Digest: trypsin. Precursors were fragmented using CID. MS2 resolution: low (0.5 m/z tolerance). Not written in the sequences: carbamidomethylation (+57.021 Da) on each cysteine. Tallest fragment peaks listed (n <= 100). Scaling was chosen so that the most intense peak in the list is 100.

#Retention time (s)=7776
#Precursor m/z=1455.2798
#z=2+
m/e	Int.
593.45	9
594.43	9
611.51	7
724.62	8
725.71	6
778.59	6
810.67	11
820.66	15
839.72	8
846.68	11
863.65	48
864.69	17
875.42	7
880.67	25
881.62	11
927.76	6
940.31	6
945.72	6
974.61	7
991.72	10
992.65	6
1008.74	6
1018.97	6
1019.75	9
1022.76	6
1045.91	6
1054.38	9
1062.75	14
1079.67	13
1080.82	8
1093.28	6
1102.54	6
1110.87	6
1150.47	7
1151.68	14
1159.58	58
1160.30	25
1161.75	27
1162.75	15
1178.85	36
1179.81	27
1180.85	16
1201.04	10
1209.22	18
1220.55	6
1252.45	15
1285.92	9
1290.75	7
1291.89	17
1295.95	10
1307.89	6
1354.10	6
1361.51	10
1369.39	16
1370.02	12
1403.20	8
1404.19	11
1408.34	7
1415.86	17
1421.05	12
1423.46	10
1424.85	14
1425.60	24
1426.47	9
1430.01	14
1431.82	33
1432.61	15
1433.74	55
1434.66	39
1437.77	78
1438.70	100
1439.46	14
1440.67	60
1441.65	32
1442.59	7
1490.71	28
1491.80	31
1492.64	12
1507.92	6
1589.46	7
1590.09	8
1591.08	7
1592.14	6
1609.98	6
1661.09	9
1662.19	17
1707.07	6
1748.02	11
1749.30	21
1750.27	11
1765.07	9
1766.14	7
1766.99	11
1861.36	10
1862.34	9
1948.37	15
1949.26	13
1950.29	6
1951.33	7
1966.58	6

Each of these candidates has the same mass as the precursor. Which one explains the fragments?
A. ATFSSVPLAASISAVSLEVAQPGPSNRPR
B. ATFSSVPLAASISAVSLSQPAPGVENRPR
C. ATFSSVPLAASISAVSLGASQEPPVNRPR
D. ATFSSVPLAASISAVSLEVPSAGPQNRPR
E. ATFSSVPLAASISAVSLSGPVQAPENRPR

A, sequence ATFSSVPLAASISAVSLEVAQPGPSNRPR. The b and y ion matches total 19 for A, 16 for B, 16 for C, 17 for D and 16 for E.

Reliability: confident, 99%
Peak annotations:
- 593.45: b6
- 839.72: y16 2+
- 880.67: y8
- 881.62: y8 iso1
- 945.72: b10
- 1008.74: y9
- 1054.38: y21 2+
- 1079.67: y10
- 1080.82: y10 iso1
- 1110.87: y22 2+
- 1159.58: y23 2+
- 1178.85: y11
- 1179.81: y11 iso1
- 1252.45: y25 2+
- 1290.75: y12-NH3
- 1295.95: y26 2+
- 1307.89: y12
- 1369.39: y27 2+
- 1490.71: y14-NH3
- 1491.80: y14-NH3 iso1
- 1507.92: y14
- 1765.07: y17
- 1766.14: y17 iso1